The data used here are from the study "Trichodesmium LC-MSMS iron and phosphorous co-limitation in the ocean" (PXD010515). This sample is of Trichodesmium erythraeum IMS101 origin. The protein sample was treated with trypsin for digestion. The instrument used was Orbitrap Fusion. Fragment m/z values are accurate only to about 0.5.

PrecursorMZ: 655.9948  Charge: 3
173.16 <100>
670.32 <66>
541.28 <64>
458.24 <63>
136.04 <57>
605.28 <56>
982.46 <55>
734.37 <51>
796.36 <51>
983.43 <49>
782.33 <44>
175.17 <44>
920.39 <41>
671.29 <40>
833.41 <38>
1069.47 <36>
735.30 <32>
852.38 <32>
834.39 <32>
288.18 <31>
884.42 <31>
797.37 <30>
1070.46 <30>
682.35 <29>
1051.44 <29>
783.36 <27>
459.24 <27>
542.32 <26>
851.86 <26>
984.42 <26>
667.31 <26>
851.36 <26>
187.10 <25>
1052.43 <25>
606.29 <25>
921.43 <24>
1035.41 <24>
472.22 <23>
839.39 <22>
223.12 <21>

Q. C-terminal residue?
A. It is arginine (R).

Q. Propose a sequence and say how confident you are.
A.
* SIDRPINADSYEM(+15.99)GILR 99%

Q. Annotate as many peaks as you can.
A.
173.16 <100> a2
670.32 <66> unassigned
541.28 <64> unassigned
458.24 <63> y4
136.04 <57> immonium Y
605.28 <56> y5
982.46 <55> b9
734.37 <51> y6
796.36 <51> b7
983.43 <49> unassigned
782.33 <44> unassigned
175.17 <44> y1
920.39 <41> unassigned
671.29 <40> unassigned
833.41 <38> unassigned
1069.47 <36> b10
735.30 <32> y6 iso1
852.38 <32> unassigned
834.39 <32> unassigned
288.18 <31> y2
884.42 <31> unassigned
797.37 <30> b7 iso1
1070.46 <30> b10 iso1
682.35 <29> b6
1051.44 <29> b10-18
783.36 <27> unassigned
459.24 <27> y4 iso1
542.32 <26> unassigned
851.86 <26> unassigned
984.42 <26> unassigned
667.31 <26> unassigned
851.36 <26> unassigned
187.10 <25> unassigned
1052.43 <25> unassigned
606.29 <25> y5 iso1
921.43 <24> unassigned
1035.41 <24> unassigned
472.22 <23> b4
839.39 <22> unassigned
223.12 <21> unassigned

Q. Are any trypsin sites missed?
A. None were missed.

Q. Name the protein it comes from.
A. Methyltransferase small domain-containing protein (Tery_4387, Q10WJ8), residues 155 to 171.

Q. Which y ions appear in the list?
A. y1, y2, y4, y5 and y6.

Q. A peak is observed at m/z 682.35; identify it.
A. The signal at m/z 682.35 is annotated b6: the first 6 residues (SIDRPI), charge 1+.